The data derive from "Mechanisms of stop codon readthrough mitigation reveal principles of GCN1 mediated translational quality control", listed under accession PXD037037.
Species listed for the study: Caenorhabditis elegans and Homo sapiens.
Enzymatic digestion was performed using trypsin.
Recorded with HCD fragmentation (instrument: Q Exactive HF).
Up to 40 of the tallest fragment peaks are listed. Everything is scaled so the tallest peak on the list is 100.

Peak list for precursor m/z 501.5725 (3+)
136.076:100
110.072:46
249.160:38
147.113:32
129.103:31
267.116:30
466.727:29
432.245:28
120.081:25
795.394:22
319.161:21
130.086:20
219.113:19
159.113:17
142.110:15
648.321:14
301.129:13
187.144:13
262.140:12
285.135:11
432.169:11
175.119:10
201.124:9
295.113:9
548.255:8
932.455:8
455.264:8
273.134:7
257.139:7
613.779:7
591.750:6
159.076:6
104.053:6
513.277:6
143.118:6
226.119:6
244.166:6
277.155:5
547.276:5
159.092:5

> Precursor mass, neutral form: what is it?
Using (m/z − 1.00728) × 3, the mass is 1501.696 Da.

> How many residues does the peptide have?
Number of residues: 12.

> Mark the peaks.
147.113 -> y1 +K, 262.140 -> y2 +D, 319.161 -> y3 +G, 432.245 -> y4 +I, 547.276 -> y5 +D, 648.321 -> y6 +T, 795.394 -> y7 +F, 932.455 -> y8 +H, 466.727 -> y8++, 548.255 -> y9++ +Y, 613.779 -> y10++ +M, 277.155 -> b2 +LY, 129.103 -> y1-H2O, 130.086 -> y1-NH3, 249.160 -> a2, 257.139 -> internal-HF-CO, 267.116 -> internal-YM-CO, 273.134 -> internal-YH-CO, 285.135 -> internal-HF, 295.113 -> internal-YM, 301.129 -> internal-YH, 432.169 -> internal-MYH, 104.053 -> immonium M, 110.072 -> immonium H, 120.081 -> immonium F, 136.076 -> immonium Y

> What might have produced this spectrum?
1. LYMYHFTDIGDK (0.99)